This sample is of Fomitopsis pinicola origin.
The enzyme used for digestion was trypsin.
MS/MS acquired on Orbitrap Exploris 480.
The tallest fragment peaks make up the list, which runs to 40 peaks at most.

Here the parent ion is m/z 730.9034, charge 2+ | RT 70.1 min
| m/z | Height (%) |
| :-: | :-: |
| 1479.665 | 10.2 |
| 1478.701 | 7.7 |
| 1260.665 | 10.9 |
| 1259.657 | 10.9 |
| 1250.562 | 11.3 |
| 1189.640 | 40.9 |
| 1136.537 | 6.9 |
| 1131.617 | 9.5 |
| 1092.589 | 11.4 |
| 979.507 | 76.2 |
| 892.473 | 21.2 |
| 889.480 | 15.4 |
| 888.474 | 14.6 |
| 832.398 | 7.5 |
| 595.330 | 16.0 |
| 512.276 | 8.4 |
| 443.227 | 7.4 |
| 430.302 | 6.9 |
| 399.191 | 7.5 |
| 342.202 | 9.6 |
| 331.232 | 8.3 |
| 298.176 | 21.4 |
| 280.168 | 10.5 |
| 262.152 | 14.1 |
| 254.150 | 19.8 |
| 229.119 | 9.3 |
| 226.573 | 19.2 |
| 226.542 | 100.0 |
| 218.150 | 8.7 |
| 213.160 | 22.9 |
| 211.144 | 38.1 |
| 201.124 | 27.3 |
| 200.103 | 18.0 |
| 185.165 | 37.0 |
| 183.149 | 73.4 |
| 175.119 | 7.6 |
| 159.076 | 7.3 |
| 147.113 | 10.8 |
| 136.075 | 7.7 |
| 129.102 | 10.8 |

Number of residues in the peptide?
14 residues in total.

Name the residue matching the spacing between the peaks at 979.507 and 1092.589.
A residue mass of 113.084, that of leucine or isoleucine (L/I), matches the observed gap of 113.082.

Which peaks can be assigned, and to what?
147.11 → y1
218.15 → y2
331.23 → y3
430.30 → y4
892.47 → y8
979.51 → y9
1092.59 → y10
1189.64 → y11
595.33 → y11++
159.08 → b2
129.10 → y1-H2O
201.12 → y2-NH3
254.15 → b3-H2O
298.18 → internal-PIS
136.08 → Imm-Y

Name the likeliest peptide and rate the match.
GTLPISYPSDVLAK
Est. probability: 99%